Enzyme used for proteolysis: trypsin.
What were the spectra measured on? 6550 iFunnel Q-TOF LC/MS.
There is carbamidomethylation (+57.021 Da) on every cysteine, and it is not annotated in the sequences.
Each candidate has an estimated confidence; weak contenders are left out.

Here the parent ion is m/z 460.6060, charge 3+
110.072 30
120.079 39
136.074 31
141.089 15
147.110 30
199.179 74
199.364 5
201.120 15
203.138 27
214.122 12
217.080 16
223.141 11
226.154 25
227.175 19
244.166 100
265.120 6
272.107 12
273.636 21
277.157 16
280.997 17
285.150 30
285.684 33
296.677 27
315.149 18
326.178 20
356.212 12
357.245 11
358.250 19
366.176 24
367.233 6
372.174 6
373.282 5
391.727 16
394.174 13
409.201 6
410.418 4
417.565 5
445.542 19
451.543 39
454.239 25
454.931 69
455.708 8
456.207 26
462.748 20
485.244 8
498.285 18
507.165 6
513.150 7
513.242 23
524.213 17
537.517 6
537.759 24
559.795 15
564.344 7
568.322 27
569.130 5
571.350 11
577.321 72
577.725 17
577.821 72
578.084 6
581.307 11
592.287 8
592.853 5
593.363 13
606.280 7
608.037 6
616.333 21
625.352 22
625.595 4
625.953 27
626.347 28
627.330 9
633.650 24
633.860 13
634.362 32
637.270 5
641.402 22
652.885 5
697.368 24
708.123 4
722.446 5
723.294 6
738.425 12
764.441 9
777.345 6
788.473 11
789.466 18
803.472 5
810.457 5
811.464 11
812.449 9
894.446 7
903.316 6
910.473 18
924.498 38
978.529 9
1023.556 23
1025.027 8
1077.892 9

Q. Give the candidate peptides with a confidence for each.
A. LLDHLFANVIPK [99%]

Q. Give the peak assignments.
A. 147.110 -> y1 +K, 244.166 -> y2 +P, 357.245 -> y3 +I, 285.684 -> y5^2 +NV, 641.402 -> y6 +A, 788.473 -> y7 +F, 577.321 -> y10^2 +DHL, 633.860 -> y11^2 +L, 227.175 -> b2 +LL, 296.677 -> b5^2 +DHL, 810.457 -> b7 +FA, 924.498 -> b8 +N, 462.748 -> b8^2, 1023.556 -> b9 +V, 226.154 -> y2-H2O, 568.322 -> y10-H2O^2, 625.352 -> y11-NH3^2, 454.239 -> b8-NH3^2, 199.179 -> a2, 454.931 -> parent-NH3^3, 366.176 -> int(LDH), 513.242 -> int(DHLF), 110.072 -> imm H, 120.079 -> imm F, 577.821 -> y10^2 isotope

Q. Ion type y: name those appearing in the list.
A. y1, y2, y3, y5, y6, y7, y10 and y11.

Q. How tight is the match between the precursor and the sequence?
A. The calculated m/z comes out at 460.6064, for an error of -0.8 ppm.

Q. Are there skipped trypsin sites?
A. The peptide contains none.

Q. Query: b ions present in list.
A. b2, b5, b7, b8 and b9.